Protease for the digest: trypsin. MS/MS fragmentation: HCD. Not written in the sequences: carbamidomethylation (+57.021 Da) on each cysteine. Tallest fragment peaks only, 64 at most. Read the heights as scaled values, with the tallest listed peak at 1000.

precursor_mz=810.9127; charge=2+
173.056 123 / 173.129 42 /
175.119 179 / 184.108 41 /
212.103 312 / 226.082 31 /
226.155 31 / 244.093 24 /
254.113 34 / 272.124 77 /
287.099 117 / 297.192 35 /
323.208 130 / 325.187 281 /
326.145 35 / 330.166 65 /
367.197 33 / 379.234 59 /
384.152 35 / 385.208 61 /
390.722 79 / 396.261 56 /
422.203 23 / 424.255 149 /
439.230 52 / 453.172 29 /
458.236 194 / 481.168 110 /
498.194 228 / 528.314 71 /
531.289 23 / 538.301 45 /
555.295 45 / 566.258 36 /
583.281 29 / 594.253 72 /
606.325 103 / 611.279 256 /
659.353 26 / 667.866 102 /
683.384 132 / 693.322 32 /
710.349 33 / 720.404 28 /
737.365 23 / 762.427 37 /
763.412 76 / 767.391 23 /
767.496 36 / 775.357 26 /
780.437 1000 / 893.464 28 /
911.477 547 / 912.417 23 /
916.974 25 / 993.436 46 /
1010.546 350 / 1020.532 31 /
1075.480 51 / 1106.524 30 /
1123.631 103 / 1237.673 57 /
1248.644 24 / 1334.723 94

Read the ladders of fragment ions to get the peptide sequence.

The precursor, m/z 810.9127 with charge state 2+, has neutral mass 1619.811 Da.

y series, reading in from the C-terminus, initial value water plus a proton (19.018):
y1 175.119: +156.101 = R
y 458.236: +283.117 = possibly P + W (order not shown)
y 683.384: +225.148 = possibly K + P (order not shown)
y 780.437: +97.053 = P
y 911.477: +131.040 = M
y 1010.546: +99.069 = V
y 1123.631: +113.085 = L/I
y 1237.673: +114.042 = N
y 1334.723: +97.050 = P
Last y ion to whole peptide (MH+): 286.10 = residues left unassigned

For the b series, read from the N-terminus and start from a proton (1.007):
b 173.056: +172.049 = possibly D + G (order not shown)
b 287.099: +114.043 = N
b 384.152: +97.053 = P
b 498.194: +114.042 = N
b 611.279: +113.085 = L/I
b 710.349: +99.070 = V

Result: [gap 172.049]NPNLVMP[gap 225.148][gap 283.117]R, incomplete where a mass is shown. Any L could be I.

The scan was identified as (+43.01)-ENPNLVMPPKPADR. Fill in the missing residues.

172.049 Da is (+43.01)-E, whose residues add up to 172.048.
225.148 Da is PK, whose residues add up to 225.148.
283.117 Da is PAD, whose residues add up to 283.117.
The peptide's calculated mass is 1619.809 Da.

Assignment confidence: 99%
Fragment annotation: [(175.119, "y1"), (458.236, "y4"), (683.384, "y6"), (780.437, "y7"), (390.722, "y7 2+"), (911.477, "y8"), (1010.546, "y9"), (1123.631, "y10"), (1237.673, "y11"), (1334.723, "y12"), (667.866, "y12 2+"), (173.056, "b1"), (287.099, "b2"), (384.152, "b3"), (498.194, "b4"), (611.279, "b5"), (710.349, "b6"), (762.427, "y7-H2O"), (763.412, "y7-NH3"), (893.464, "y8-H2O"), (659.353, "y12-NH3 2+"), (481.168, "b4-NH3"), (594.253, "b5-NH3"), (693.322, "b6-NH3"), (583.281, "a5"), (184.108, "internal-NP-CO"), (212.103, "internal-NP"), (226.155, "internal-PK"), (297.192, "internal-KPA"), (323.208, "internal-PPK"), (325.187, "internal-PNL"), (326.145, "internal-NPN"), (424.255, "internal-PNLV"), (439.230, "internal-NPNL"), (555.295, "internal-PNLVM"), (606.325, "internal-PPKPAD")]